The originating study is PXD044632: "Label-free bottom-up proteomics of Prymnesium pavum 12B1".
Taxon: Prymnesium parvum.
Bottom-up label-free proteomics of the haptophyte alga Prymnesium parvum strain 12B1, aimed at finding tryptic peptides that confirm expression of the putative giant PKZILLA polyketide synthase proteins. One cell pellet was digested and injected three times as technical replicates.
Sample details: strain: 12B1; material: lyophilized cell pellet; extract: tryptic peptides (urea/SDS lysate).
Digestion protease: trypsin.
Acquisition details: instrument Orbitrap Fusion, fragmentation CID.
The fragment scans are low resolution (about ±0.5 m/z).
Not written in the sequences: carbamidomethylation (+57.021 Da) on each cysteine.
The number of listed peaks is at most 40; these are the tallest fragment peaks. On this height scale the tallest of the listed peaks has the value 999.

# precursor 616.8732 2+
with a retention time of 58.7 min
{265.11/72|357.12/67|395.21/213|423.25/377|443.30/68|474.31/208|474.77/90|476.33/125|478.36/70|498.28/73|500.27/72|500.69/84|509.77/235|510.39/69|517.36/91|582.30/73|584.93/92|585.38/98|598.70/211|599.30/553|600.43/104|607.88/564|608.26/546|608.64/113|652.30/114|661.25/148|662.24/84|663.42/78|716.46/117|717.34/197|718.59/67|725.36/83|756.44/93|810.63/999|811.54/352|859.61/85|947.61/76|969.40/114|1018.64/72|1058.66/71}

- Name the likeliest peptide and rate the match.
  1. LTAHPNVLVLR 0.99

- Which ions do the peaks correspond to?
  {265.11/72 ?|357.12/67 ?|395.21/213 a4|423.25/377 b4|443.30/68 ?|474.31/208 y8^2|474.77/90 ?|476.33/125 ?|478.36/70 ?|498.28/73 ?|500.27/72 y4|500.69/84 ?|509.77/235 y9^2|510.39/69 ?|517.36/91 ?|582.30/73 y5-NH3|584.93/92 ?|585.38/98 ?|598.70/211 ?|599.30/553 y5|600.43/104 y5 M+1|607.88/564 precursor-H2O^2|608.26/546 ?|608.64/113 ?|652.30/114 ?|661.25/148 ?|662.24/84 ?|663.42/78 ?|716.46/117 b7-NH3|717.34/197 ?|718.59/67 ?|725.36/83 ?|756.44/93 ?|810.63/999 y7|811.54/352 y7 M+1|859.61/85 ?|947.61/76 y8|969.40/114 ?|1018.64/72 y9|1058.66/71 b10}